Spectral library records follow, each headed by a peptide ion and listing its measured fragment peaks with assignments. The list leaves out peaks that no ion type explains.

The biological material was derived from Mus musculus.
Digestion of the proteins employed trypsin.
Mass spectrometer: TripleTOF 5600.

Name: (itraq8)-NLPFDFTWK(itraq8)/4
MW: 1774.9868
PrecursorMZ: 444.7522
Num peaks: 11
159.0930 369 immonium W
305.2092 305 tag ion
360.1520 481 internal PFD
419.2544 999 b1
451.3167 849 y1
504.3427 111 a2
507.2187 79 internal PFDF
515.3150 80 b2-NH3
532.3400 306 b2
637.3912 148 y2
891.4792 175 b5
Chance of being right: 0.99

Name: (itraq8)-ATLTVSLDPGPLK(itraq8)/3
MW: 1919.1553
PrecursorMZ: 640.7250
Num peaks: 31
127.0875 87 internal PG-CO
155.0823 259 internal PG
173.1296 187 internal TV-CO
201.1250 119 internal TV
305.2115 161 tag ion
316.1489 75 internal SLD
331.2291 191 y3++
365.2174 79 internal PGPL
376.2479 535 b1
408.2693 310 y5++
451.3161 999 y1
459.2855 226 b2-H2O
477.2945 318 b2
562.3839 75 a3
564.3959 290 y2
572.3716 107 b3-H2O
590.3755 472 b3
661.4534 412 y3
663.4323 114 a4
673.4177 610 b4-H2O
691.4332 511 b4
718.4747 563 y4
762.4984 75 a5
772.4864 170 b5-H2O
790.4974 309 b5
815.5272 869 y5
859.5298 274 b6-H2O
877.5176 207 b6
972.6134 91 b7-H2O
990.6169 82 b7
1105.6532 317 b8
Chance of being right: 0.99

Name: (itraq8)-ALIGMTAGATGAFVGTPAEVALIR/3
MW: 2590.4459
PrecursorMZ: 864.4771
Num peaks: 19
175.1169 614 y1
230.1129 218 internal TAG
305.2133 363 tag ion
376.2464 583 b1
489.3326 510 b2
571.3923 291 y5
602.4127 513 b3
659.4275 539 b4
700.4311 177 y6
790.4864 407 b5
851.4980 176 y8-NH3
868.5178 462 y8
873.5153 249 b6-H2O
891.5237 449 b6
1019.5742 267 b8
1026.5913 999 y10
1107.6436 176 y11-H2O
1125.6436 449 y11
1272.7463 460 y12
Chance of being right: 0.90

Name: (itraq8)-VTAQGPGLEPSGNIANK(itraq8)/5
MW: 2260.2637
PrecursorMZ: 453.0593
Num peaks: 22
102.0550 100 immonium E
212.1040 201 internal GPG
259.1030 170 internal SGN
268.1669 91 internal PGL
305.2110 319 tag ion
356.1570 511 internal PSGN
376.2842 118 a1
397.2086 100 internal PGLE
404.2785 999 b1
451.3152 559 y1
469.2361 131 internal PSGNI
487.3152 450 b2-H2O
505.3266 253 b2
548.3282 153 y2-NH3
558.3558 185 b3-H2O
565.3605 570 y2
576.3602 254 b3
636.3995 343 y3
704.4349 153 b4
761.4462 525 b5
915.5221 189 b7
1157.6385 95 b9
Chance of being right: 0.99